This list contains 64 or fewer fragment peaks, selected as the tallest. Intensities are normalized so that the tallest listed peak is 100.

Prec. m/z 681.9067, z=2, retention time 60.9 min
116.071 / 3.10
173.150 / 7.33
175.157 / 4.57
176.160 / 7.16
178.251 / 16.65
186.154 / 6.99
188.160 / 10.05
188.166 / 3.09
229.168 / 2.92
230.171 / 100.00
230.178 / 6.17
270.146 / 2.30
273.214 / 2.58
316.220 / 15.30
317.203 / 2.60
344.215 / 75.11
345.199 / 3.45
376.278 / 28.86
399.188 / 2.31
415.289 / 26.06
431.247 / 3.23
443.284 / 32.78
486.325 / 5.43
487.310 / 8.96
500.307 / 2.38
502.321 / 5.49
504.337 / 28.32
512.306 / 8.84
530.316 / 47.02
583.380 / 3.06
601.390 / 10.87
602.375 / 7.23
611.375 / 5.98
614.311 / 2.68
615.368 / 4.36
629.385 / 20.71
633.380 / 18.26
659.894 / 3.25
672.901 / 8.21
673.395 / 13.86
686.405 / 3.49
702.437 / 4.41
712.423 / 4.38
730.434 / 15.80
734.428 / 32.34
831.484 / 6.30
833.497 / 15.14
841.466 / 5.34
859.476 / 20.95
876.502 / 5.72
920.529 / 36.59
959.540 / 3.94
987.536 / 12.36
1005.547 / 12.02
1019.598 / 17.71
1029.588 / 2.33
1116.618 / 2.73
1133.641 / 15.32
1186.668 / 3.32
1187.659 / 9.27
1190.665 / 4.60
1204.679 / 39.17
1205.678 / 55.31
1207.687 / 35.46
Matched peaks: 376.278 (y1); 504.337 (y2); 633.380 (y3); 734.428 (y4); 833.497 (y5); 920.529 (y6); 1019.598 (y7); 344.215 (b1); 443.284 (b2); 530.316 (b3); 629.385 (b4); 730.434 (b5); 859.476 (b6); 987.536 (b7); 486.325 (y2-H2O); 487.310 (y2-NH3); 615.368 (y3-H2O); 512.306 (b3-H2O); 611.375 (b4-H2O); 712.423 (b5-H2O); 841.466 (b6-H2O); 316.220 (a1); 415.289 (a2); 502.321 (a3); 601.390 (a4); 702.437 (a5); 831.484 (a6); 959.540 (a7); 672.901 (parent-H2O 2+); 673.395 (parent-NH3 2+); 230.171 (whole tag)
Rank 1: [TMT6plex]-NVSVTEQK[TMT6plex]
Posterior probability: 99%
Mods: a TMT 6/10/11-plex tag on the N-terminus and a TMT 6/10/11-plex tag on K8 | Formula: C53[13C]8H105N13[15N]2O19 | Matched intensity: 69% | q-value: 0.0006 | Taxon: Desulfitobacterium hafniense | Measured neutral mass: 1361.799 Da | Stretches of unproven order: none

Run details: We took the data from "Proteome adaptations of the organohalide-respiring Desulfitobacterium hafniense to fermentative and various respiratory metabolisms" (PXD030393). The sample under study is from Desulfitobacterium hafniense DCB-2. Recorded for this sample: strain: DCB-2; material: cells; extract: OFF-Gel peptide fraction; fraction: 06. Digestion was done with trypsin. Precursors were fragmented using HCD; instrument: Orbitrap Fusion Lumos.